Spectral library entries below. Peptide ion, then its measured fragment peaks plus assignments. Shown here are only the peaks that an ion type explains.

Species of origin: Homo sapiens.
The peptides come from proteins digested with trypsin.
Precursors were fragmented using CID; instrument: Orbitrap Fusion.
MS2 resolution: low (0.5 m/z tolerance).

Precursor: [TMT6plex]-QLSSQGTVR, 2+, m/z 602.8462
330.21:1184 [a1]
358.24:5058 [b1]
471.40:1800 [b2]
558.40:2096 [b3]
560.38:1430 [y5]
593.72:10000 [p-H2O^2]
734.42:2842 [y7]
773.45:1501 [b5]
830.46:1518 [b6]
847.47:4425 [y8]
931.61:1872 [b7]
Conf.: very strong

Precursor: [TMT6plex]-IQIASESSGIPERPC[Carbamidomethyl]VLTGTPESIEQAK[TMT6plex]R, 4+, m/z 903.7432
343.28:1236 [b1]
366.45:1083 [y4^2]
471.29:1781 [b2]
530.88:3508 [y7^2]
556.40:1077 [a3]
644.04:1479 [y9^2]
724.63:4519 [y17^3]
742.51:1149 [b5]
830.16:1525 [y13^2]
885.65:1475 [y22^3]
914.95:4490 [y23^3]
957.63:1757 [y24^3]
1008.43:2543 [y16^2]
1048.36:4053 [y27^3]
1084.94:4631 [b18^2]
1090.96:10000 [y28^3]
1102.70:1397 [b9]
1146.78:8421 [b28^3]
1164.03:2712 [b20^2]
1199.63:1540 [y19^2]
1215.79:3115 [b10]
1216.71:2125 [b10 iso1]
1276.94:1725 [b22^2]
1286.65:1759 [y9]
Conf.: very strong